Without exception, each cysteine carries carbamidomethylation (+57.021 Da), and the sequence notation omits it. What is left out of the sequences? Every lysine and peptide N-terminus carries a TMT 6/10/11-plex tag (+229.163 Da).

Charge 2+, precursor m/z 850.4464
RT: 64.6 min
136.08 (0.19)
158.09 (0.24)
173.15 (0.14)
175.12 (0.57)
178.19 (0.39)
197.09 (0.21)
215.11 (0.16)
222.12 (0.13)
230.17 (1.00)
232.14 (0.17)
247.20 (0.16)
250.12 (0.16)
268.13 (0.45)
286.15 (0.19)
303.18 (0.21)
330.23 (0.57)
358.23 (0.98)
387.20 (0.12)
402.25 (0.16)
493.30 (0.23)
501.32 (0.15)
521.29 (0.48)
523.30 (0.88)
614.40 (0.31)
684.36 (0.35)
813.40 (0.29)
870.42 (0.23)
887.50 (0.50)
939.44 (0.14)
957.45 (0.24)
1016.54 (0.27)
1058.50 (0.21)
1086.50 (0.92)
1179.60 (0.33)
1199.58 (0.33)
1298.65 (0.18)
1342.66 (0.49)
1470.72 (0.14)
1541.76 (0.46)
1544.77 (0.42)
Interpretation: QYYEGSEIVVAGR
Estimated probability: 99%
PTMs: only the fixed ones; Formula: C73[13C]4H119N18[15N]O24; Calculated mass: 1698.8780 Da; Cleavages seen: 12 of 12; Species: Homo sapiens; Neutral mass: 1698.878 Da
Fragment ions:
136.08: immonium Y
158.09: y1-NH3+
175.12: y1+
215.11: y2-NH3+
230.17: intact tag
232.14: y2+
286.15: y3-NH3+
303.18: y3+
330.23: a1+
358.23: b1+
402.25: y4+
493.30: a2+
501.32: y5+
521.29: b2+
614.40: y6+
684.36: b3+
813.40: b4+
870.42: b5+
887.50: y9+
939.44: b6-H2O+
957.45: b6+
1016.54: y10+
1058.50: a7+
1086.50: b7+
1179.60: y11+
1199.58: b8+
1298.65: b9+
1342.66: y12+

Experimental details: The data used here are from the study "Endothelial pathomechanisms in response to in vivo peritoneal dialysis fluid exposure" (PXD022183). The sample comes from Homo sapiens. The proteins underwent trypsin digestion. Spectra from Q Exactive, fragmentation method HCD.